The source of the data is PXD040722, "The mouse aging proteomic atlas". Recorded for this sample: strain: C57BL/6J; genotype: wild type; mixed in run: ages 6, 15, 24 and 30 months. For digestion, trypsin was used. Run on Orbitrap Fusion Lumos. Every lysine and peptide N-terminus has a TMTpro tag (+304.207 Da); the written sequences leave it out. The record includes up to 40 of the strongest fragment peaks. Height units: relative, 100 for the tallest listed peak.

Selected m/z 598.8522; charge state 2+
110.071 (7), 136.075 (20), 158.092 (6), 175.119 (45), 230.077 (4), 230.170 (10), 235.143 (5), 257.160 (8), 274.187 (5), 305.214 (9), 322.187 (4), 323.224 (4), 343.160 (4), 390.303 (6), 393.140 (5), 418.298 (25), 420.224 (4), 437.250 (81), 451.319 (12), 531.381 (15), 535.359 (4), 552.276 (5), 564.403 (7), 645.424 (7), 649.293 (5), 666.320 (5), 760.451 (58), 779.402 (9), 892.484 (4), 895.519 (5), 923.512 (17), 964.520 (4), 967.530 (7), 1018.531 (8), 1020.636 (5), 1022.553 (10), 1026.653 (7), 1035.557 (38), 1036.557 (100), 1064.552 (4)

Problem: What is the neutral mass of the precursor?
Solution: 1195.690 Da. Working: subtract the proton mass 1.00728 from the m/z, then multiply by 2.

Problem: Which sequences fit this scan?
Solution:
* LINDYVR	99%

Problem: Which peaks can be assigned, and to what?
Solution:
175.119: y1
274.187: y2
437.250: y3
552.276: y4
666.320: y5
779.402: y6
418.298: b1
531.381: b2
645.424: b3
760.451: b4
923.512: b5
158.092: y1-17
257.160: y2-17
420.224: y3-17
649.293: y5-17
390.303: a1
895.519: a5
230.077: ND internal
343.160: IND internal
393.140: NDY internal
136.075: immonium Y
305.214: tag ion

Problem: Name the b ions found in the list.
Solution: b1, b2, b3, b4 and b5.

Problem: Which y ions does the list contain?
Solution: y1, y2, y3, y4, y5 and y6.

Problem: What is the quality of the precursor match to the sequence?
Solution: Compared with the calculated m/z (598.8516), the error amounts to +1.1 ppm.

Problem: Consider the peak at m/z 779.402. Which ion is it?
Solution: m/z 779.402 is labelled y6, which refers to the last 6 residues (INDYVR), charge 1+.